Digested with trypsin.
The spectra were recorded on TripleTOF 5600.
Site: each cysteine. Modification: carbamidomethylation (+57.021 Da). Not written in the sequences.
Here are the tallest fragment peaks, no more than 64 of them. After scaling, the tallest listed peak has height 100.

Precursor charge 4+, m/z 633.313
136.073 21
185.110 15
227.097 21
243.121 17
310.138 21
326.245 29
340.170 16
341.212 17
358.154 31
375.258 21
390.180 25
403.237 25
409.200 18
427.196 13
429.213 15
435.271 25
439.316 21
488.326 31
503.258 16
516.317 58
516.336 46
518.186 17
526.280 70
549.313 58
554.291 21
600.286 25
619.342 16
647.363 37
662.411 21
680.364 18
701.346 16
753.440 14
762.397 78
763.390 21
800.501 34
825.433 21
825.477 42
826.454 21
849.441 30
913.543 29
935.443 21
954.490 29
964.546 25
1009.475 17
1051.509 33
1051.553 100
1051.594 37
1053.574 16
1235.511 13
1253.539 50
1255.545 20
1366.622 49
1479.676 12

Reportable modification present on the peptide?
Modifications to report: none.

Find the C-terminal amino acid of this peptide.
R, that is, arginine.

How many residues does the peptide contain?
A total of 20 residues.

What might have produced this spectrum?
RVFIMDSCDELIPEYLNFIR
Estimated confidence: firm
Also possible: none found

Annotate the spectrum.
435.271: y3, 549.313: y4, 662.411: y5, 825.477: y6, 954.490: y7, 1051.553: y8, 526.280: y8^2, 516.336: b4, 647.363: b5, 762.397: b6, 849.441: b7, 1009.475: b8, 1253.539: b10, 1366.622: b11, 1479.676: b12, 1235.511: b10-H2O, 136.073: Y immonium

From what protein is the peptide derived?
Heat shock protein HSP 90-beta (HSP90AB1, P08238), residues 359 to 378.

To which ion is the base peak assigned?
m/z 1051.553 represents y8, namely the last 8 residues (PEYLNFIR), charge 1+.